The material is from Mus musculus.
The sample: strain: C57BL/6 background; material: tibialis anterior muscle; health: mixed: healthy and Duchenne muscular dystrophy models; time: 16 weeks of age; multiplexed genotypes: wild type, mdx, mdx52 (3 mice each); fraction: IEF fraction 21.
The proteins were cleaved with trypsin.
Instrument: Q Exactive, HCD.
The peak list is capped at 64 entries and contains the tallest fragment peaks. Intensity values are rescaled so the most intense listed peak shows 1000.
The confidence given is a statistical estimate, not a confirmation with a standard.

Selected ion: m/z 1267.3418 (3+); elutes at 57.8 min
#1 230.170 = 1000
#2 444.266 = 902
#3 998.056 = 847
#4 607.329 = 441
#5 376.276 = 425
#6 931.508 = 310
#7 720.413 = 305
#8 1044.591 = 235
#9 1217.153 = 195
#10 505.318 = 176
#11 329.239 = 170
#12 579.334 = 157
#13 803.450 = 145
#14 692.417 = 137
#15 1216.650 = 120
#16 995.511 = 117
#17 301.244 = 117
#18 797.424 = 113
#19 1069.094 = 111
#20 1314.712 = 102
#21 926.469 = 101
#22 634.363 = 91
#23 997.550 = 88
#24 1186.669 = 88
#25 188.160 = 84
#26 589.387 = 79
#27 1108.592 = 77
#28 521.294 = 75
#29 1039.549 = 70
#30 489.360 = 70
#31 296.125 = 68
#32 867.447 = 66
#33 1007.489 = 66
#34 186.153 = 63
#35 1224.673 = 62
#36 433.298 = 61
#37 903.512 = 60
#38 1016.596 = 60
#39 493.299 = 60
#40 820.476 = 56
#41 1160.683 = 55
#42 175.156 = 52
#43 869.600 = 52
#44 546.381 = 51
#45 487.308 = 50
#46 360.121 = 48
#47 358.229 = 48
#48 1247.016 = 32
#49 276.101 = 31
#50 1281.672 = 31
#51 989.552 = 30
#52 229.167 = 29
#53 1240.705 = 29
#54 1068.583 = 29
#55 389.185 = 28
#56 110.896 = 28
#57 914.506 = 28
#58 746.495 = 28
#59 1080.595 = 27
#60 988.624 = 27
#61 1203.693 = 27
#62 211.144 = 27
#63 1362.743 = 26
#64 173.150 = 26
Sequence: (tmt)-VDYIM(ox)QLPVPM(ox)DAALNK(tmt)EELLEYEEK(tmt)
Chance of being right: 0.99
Alternatives: nothing close
Modified residues: a TMT 6/10/11-plex tag on the N-terminus, oxidation on M5, oxidation on M11, a TMT 6/10/11-plex tag on K17 and a TMT 6/10/11-plex tag on K26
Theoretical neutral mass: 3798.9920 Da
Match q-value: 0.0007
Protein's organism: Mus musculus
Neutral mass: 3799.004 Da
Order taken from the database: P8-D12, L15-E18, E19-L20
What each peak is: 211.144 [LP internal], 230.170 [intact tag], 276.101 [M(ox)Q internal], 301.244 [a1], 329.239 [b1], 360.121 [PM(ox)D internal], 376.276 [y1], 389.185 [IM(ox)Q internal], 444.266 [b2], 487.308 [y2-H2O], 505.318 [y2], 579.334 [a3], 607.329 [b3], 634.363 [y3], 692.417 [a4], 720.413 [b4], 797.424 [y4], 803.450 [b5-CH4SO], 867.447 [b5], 926.469 [y5], 931.508 [b6-CH4SO], 989.552 [y12-NH3^2+], 995.511 [b6], 998.056 [y12^2+], 1039.549 [y6], 1044.591 [b7-CH4SO], 1069.094 [y14^2+], 1080.595 [a7], 1108.592 [b7], 1281.672 [y8]